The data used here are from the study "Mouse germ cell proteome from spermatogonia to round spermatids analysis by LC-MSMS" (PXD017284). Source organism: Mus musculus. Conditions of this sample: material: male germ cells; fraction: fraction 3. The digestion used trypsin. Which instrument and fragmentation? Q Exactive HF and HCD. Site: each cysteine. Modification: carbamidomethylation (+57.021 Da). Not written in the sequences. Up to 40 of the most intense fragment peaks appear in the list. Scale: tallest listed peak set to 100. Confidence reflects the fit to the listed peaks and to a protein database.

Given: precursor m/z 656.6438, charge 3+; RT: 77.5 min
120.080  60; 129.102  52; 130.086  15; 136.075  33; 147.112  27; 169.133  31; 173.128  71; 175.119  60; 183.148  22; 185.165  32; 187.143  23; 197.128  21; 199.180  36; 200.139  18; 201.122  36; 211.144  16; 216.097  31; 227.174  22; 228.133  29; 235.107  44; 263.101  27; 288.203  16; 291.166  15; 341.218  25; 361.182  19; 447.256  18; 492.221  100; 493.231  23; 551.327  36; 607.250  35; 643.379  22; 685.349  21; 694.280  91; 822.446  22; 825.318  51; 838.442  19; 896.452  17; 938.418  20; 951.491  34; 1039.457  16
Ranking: {"ILSNQEMLTLMSN[+0.9840]MGER": "99%"}
Formula: C80H138N22O29S3
Mass error: -3.4 ppm
Intensity explained: 35%
Source protein: Synaptonemal complex protein 2 (Sycp2, Q9CUU3)
Organism: Mus musculus
Peak annotations: y1 at 175.12, y3 at 361.18, y4 at 492.22, y5 at 607.25, y6 at 694.28, y7 at 825.32, y9 at 1039.46, b2 at 227.17, b6 at 685.35, a2 at 199.18